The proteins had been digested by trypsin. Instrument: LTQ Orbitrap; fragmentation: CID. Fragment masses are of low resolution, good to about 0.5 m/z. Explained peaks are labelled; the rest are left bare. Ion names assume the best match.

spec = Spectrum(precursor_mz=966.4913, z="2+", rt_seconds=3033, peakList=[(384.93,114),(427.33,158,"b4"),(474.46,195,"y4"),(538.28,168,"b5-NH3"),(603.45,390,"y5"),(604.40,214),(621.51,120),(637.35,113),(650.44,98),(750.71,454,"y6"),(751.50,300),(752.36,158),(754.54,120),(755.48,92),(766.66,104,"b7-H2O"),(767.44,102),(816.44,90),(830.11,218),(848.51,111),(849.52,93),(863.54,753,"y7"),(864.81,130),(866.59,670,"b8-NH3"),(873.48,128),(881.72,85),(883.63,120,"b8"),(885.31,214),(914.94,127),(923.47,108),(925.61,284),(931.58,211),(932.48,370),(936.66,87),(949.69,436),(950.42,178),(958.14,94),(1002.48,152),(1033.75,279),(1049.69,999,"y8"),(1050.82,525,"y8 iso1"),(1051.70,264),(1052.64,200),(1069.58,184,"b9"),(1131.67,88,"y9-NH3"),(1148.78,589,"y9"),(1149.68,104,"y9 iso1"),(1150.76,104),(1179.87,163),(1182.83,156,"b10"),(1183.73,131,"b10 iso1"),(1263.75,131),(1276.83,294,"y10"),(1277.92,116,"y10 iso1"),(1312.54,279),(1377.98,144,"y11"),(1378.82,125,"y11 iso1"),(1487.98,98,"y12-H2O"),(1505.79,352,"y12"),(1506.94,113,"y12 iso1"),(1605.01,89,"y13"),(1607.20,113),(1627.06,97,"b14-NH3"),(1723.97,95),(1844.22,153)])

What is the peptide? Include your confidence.
VNNVQTQVWLFENANR, confident, 99%

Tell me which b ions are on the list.
b4, b8, b9 and b10.

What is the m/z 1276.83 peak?
m/z 1276.83 is labelled y10, which refers to the last 10 residues (QVWLFENANR), charge 1+.

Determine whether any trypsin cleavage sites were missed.
Count: 0.